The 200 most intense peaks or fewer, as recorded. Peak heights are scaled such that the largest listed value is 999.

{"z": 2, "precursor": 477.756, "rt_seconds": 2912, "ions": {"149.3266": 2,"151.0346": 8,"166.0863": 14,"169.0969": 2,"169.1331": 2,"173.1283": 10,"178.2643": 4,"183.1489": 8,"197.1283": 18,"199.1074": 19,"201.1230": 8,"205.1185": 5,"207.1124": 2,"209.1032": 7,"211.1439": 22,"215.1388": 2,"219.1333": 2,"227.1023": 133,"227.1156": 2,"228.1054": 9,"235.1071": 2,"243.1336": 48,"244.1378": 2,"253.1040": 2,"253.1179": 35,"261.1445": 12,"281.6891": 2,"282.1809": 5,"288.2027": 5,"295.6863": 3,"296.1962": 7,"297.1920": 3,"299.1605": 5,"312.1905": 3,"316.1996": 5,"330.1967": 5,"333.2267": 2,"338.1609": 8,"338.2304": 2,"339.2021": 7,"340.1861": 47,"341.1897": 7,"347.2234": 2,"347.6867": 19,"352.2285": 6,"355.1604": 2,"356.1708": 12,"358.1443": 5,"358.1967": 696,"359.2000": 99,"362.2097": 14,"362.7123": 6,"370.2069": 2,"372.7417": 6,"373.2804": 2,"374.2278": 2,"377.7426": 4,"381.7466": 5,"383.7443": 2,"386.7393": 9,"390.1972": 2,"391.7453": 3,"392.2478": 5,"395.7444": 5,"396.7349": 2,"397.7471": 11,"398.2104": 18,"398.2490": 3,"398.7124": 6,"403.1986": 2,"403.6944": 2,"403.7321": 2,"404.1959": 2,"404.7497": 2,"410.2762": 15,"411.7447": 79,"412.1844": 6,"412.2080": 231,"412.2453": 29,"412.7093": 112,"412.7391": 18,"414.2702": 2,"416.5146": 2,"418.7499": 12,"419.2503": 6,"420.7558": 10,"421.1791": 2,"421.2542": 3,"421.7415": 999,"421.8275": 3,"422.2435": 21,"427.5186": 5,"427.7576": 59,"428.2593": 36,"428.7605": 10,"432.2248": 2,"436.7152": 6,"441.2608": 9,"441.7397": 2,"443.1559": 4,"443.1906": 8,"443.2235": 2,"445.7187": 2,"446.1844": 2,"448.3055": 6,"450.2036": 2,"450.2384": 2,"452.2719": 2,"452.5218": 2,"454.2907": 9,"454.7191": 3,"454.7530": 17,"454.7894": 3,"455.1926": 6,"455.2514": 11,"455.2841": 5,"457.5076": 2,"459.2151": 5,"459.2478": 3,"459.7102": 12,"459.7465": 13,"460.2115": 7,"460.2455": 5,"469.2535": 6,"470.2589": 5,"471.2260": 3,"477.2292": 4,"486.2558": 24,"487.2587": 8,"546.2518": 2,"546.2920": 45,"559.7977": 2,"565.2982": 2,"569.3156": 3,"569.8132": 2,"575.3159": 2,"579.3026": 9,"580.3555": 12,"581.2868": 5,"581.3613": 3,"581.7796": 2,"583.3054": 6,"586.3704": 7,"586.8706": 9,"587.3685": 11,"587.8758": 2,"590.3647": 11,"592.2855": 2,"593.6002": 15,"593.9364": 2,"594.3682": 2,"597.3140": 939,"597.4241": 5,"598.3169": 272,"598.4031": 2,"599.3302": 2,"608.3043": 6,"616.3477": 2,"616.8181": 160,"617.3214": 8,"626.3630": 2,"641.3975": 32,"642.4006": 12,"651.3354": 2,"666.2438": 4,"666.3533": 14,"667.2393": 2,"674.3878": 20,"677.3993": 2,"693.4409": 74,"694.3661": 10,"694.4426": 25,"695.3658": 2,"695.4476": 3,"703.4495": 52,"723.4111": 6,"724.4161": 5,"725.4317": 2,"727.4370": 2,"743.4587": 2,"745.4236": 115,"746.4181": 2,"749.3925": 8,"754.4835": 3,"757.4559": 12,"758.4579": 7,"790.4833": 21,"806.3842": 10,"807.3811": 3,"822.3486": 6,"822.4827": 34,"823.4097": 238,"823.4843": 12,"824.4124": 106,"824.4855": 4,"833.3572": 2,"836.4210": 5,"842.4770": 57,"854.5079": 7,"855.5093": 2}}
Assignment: HAFIQPEI [0.99]
Chemical formula: C45H67N11O12
Cleavages seen: 6 of 7
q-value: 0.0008
Ions assigned:
y2 261.14
y3 358.20
y4 486.26
b2 209.10
b3 356.17
b4 469.25
b5 597.31
b5++ 299.16
b6 694.37
b6++ 347.69
b7 823.41
b7++ 412.21
y2-H2O 243.13
y3-H2O 340.19
b3-H2O 338.16
b5-H2O 579.30
b7-NH3 806.38
b7-H2O++ 403.20
b7-NH3++ 403.69
a4 441.26
a5 569.32
int PE-CO 199.11
int PE 227.10
int IQP 339.20
int QPE 355.16
int PE isotope 228.11
y2-H2O isotope 244.14
y3-H2O isotope 341.19
y3 isotope 359.20
b7++ isotope 412.71
y4 isotope 487.26
b5 isotope 598.32
b6 isotope 695.37
b7-NH3 isotope 807.38
b7 isotope 824.41
Another precursor seems to contribute: IPAKPPVSF/2 at m/z 478.28, with y1 166.09, b2 211.14, y2 253.12, b3 282.18, b4 410.28, y5 546.29, y6 674.39, b7 703.45, y7 745.42, b8 790.48, y8 842.48

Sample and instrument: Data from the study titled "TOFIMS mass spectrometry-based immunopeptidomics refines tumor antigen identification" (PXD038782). The sample comes from Homo sapiens. Recorded for this sample: extract: HLA ligand immunoaffinity purification; method: Orbitrap Fusion Lumos DDA. Protease digestion: not performed. How were the ions fragmented? By CID.